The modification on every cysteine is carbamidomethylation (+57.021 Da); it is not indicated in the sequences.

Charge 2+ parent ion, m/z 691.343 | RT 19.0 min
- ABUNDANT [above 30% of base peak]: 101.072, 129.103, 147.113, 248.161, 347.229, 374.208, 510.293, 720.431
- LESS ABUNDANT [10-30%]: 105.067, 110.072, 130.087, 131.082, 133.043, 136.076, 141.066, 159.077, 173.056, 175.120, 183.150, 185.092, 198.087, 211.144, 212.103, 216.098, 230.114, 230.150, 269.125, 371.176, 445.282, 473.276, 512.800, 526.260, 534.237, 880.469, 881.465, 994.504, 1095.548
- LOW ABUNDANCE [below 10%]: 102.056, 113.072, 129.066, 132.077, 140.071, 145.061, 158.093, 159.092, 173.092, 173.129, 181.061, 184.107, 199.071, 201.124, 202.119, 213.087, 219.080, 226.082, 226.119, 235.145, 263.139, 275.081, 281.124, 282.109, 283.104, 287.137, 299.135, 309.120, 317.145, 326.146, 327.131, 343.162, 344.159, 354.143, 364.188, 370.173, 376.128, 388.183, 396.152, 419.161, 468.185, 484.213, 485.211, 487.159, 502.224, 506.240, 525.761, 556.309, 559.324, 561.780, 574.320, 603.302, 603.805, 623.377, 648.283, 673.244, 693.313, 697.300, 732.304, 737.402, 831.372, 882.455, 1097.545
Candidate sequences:
* ASQTNCPLYVTK - near certain, 99%
Modifications: only the fixed ones
Theoretical neutral mass: 1380.6708 Da
Bonds covered: 10 of 11
Observed mass: 1380.671 Da
Residues the ladder does not order: A1-S2
What each peak is: 101.072 -> immonium Q; 129.103 -> y1-H2O+; 130.087 -> y1-NH3+; 131.082 -> a2+; 133.043 -> immonium C(cam); 136.076 -> immonium Y; 141.066 -> b2-H2O+; 147.113 -> y1+; 159.077 -> b2+; 230.150 -> y2-H2O+; 248.161 -> y2+; 269.125 -> b3-H2O+; 287.137 -> b3+; 299.135 -> internal SQT-H2O; 317.145 -> internal SQT; 326.146 -> internal QTN-H2O; 344.159 -> internal QTN; 347.229 -> y3+; 364.188 -> internal YVT; 370.173 -> b4-H2O+; 371.176 -> internal CPL; 374.208 -> internal PLY; 376.128 -> internal TNC; 388.183 -> b4+; 473.276 -> internal PLYV; 484.213 -> b5-H2O+; 502.224 -> b5+; 510.293 -> y4+; 534.237 -> internal CPLY; 574.320 -> internal PLYVT; 603.302 -> y10-H2O++; 623.377 -> y5+; 720.431 -> y6+; 880.469 -> y7+; 881.465 -> y7+ isotope; 994.504 -> y8+; 1095.548 -> y9+

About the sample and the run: Sampled organism(s): Homo sapiens. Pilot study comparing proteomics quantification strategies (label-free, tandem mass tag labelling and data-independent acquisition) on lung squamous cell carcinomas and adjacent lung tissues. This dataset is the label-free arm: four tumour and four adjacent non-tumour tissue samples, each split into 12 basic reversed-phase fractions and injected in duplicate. Recorded for this sample: material: lung tissue; clinical group: lung squamous cell carcinoma tumor; method: label-free LC-MS/MS, Q Exactive, basic reversed-phase fractionation; fraction: bRPLC fraction 07. Fragmentation type: HCD.